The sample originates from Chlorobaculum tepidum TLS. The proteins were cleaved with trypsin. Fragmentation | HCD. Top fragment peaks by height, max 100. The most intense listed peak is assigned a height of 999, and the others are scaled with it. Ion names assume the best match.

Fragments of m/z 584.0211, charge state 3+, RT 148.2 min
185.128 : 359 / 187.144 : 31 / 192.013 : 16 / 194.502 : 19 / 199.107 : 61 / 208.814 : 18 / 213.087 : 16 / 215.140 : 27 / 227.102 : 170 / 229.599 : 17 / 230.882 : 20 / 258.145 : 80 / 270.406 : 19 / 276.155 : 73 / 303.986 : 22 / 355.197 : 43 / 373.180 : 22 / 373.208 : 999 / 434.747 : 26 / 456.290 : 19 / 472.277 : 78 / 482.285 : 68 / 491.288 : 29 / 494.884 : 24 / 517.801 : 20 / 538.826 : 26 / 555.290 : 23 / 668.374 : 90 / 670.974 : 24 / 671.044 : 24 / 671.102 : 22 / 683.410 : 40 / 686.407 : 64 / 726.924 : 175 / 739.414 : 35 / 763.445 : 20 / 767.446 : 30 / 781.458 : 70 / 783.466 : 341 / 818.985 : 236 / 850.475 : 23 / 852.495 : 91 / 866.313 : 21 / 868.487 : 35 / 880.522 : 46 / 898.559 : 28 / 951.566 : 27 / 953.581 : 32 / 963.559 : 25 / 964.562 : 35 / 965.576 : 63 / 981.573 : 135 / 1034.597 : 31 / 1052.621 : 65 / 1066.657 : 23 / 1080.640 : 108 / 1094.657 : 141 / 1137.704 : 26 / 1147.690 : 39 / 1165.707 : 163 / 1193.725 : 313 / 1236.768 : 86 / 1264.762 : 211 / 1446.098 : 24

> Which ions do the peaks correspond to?
185.128: b2, 187.144: internal-TL-CO, 199.107: internal-PE-CO, 213.087: internal-PD, 215.140: internal-TL, 227.102: internal-PE, 258.145: y2-H2O, 276.155: y2, 355.197: y3-H2O, 373.208: y3, 456.290: internal-LSVR, 472.277: y4, 683.410: y12++, 686.407: y6, 726.924: y13++, 783.466: y14++, 818.985: y15++, 852.495: b8, 898.559: y8, 965.576: b9, 1147.690: b11-H2O

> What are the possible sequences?
IALSVRPDLVTLVPEK (near certain)